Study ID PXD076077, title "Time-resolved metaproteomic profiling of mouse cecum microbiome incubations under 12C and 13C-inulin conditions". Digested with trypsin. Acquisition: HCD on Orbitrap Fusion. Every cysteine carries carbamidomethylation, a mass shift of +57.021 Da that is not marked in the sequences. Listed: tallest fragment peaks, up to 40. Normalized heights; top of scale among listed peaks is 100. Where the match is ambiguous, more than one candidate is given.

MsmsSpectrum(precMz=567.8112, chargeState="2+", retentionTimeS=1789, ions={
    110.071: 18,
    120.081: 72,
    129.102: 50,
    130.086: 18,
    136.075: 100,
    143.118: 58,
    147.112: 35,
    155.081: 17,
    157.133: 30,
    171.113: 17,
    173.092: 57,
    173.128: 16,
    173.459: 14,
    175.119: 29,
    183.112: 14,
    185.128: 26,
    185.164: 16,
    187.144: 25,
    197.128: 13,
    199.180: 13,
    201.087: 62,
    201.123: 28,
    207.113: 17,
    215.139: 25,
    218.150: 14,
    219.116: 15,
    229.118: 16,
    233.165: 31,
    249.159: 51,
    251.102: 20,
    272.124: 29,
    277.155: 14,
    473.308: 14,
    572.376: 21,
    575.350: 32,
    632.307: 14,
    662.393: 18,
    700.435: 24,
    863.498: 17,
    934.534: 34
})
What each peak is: y1-H2O at 129.102 | y1-NH3 at 130.086 | imm. Y at 136.075 | y1 at 147.112 | a2 at 173.092 | b2 at 201.087 | y2-NH3 at 201.123 | y2 at 218.150 | b3 at 272.124 | y5 at 473.308 | y6 at 572.376 | y7 at 700.435 | y8 at 863.498 | y9 at 934.534
Ranking: {"AEAYQVLAAAK": "very strong"}
PTMs: none | Theoretical neutral mass: 1133.6081 Da | Precursor mass error: -0.2 ppm | Bond coverage: 7 of 10 | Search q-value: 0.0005 | Neutral mass: 1133.608 Da